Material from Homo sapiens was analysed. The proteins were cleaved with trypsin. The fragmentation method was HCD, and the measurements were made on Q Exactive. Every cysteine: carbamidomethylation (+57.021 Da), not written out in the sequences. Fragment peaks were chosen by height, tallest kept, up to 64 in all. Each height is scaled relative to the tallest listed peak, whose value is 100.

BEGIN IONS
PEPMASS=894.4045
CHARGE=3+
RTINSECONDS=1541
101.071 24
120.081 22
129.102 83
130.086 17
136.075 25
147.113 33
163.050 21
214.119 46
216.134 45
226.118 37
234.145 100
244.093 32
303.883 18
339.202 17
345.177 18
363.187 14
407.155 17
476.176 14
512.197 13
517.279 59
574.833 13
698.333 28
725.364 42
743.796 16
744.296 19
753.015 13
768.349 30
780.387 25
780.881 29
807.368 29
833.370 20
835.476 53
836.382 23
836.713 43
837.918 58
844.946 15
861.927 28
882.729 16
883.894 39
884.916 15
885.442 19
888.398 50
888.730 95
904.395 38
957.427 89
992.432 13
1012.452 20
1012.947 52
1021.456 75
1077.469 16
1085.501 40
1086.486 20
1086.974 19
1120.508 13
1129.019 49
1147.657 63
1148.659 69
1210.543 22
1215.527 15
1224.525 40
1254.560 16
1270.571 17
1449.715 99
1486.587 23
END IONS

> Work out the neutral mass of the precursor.
A neutral mass of 2680.192 Da follows from (m/z − 1.00728) × 3.

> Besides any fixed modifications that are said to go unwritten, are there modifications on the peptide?
The answer is no.

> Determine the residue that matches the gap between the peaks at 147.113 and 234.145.
The separation is 87.032, consistent with serine (S) at residue mass 87.032.

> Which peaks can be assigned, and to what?
m/z 147.11: y1+ +K
m/z 234.15: y2+ +S
m/z 363.19: y3+ +E
m/z 698.33: y6+ +STF
m/z 833.37: y15++
m/z 883.89: y16++ +T
m/z 957.43: y17++ +F
m/z 1021.46: y18++ +Q
m/z 1085.50: y19++ +K
m/z 1129.02: y20++ +S
m/z 1210.54: y21++ +Y
m/z 807.37: y21+++
m/z 836.38: y22+++ +S
m/z 512.20: b5+
m/z 768.35: b7+ +KQ
m/z 992.43: b18++
m/z 1086.49: b20++ +ST
m/z 1224.53: b22++ +FE
m/z 129.10: y1-H2O+
m/z 130.09: y1-NH3+
m/z 216.13: y2-H2O+
m/z 345.18: y3-H2O+
m/z 1012.45: y18-H2O++
m/z 1012.95: y18-NH3++
m/z 1120.51: y20-NH3++
m/z 244.09: b3-H2O+
m/z 407.16: b4-H2O+
m/z 1077.47: b20-H2O++
m/z 1215.53: b22-H2O++
m/z 888.40: parent-H2O+++
m/z 888.73: parent-NH3+++
m/z 101.07: imm(Q)
m/z 120.08: imm(F)
m/z 136.08: imm(Y)
m/z 836.71: y22+++ isotope

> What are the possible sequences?
SSSYSKQFTSSTSYNRGDSTFESK, almost certain, 99%